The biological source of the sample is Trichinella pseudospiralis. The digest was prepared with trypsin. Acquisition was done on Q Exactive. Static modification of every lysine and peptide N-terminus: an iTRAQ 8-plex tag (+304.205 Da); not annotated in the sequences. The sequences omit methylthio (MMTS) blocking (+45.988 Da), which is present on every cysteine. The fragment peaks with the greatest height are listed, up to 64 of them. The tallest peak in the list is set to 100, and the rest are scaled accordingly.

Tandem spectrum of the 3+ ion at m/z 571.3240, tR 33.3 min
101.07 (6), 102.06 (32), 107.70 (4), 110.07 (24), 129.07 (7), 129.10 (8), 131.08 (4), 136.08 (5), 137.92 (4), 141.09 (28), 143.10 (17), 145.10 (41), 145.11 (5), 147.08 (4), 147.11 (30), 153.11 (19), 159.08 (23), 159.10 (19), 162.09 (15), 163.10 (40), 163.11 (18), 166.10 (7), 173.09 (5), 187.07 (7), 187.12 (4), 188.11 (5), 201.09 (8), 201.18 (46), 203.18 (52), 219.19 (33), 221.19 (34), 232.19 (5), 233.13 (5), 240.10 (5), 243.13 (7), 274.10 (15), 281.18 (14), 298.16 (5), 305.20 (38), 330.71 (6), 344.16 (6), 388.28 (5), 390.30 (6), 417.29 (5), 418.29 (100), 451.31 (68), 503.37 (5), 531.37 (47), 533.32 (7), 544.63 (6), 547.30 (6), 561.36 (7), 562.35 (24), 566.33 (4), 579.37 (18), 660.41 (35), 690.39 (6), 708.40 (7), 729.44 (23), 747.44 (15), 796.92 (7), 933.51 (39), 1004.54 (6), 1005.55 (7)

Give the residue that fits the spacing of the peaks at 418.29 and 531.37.
The difference is 113.08, which corresponds to leucine or isoleucine (L/I), residue mass 113.08.

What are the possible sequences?
* LLESADAEQK - 99%

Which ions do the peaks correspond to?
ion	m/z
Imm-Q	101.07
Imm-E	102.06
internal SAD	274.10
a1	390.30
b1	418.29
y1	451.31
a2	503.37
b2	531.37
y2-18	561.36
y2-17	562.35
y2	579.37
b3	660.41
y3-18	690.39
y3	708.40
b4-18	729.44
b4	747.44
b6	933.51
b7	1004.54

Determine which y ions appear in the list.
y1, y2 and y3.

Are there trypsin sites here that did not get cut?
The peptide contains none.

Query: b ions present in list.
b1, b2, b3, b4, b6 and b7.

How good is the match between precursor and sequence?
The m/z should be 571.3277 in theory, so the error is -6.5 ppm.